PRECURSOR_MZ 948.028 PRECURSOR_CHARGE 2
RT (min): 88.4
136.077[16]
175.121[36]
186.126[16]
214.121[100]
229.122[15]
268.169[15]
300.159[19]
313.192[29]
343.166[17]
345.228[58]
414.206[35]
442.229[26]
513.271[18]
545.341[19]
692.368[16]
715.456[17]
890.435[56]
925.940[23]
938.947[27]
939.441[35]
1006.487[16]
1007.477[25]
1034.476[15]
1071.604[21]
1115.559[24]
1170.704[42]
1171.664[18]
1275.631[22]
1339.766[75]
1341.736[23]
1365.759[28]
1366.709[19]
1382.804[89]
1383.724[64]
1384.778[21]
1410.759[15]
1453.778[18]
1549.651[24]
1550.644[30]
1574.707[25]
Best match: VNVEAPDVNLEGLGGK[+43.0058]LK
Estimated confidence: very low
Other contenders: VNVEAPDVNLEGLGGKLK[+43.0058] (very low)
Observed mass: 1894.041 Da
Annotation (top candidate): 186.126 is a2+, 214.121 is b2+, 300.159 is int VEA, 313.192 is b3+, 343.166 is int NVE, 442.229 is b4+, 513.271 is b5+, 545.341 is y5+, 715.456 is y7+, 1071.604 is y10+, 1170.704 is y11+, 1365.759 is y13-NH3+, 1453.778 is y14+

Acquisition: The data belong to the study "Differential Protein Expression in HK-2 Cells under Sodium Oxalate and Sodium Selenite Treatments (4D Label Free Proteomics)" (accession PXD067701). The sample derives from Homo sapiens. The sample: strain: HK-2; material: cells. The digesting enzyme was trypsin. Instrument used: Q Exactive. Fragmentation used: HCD.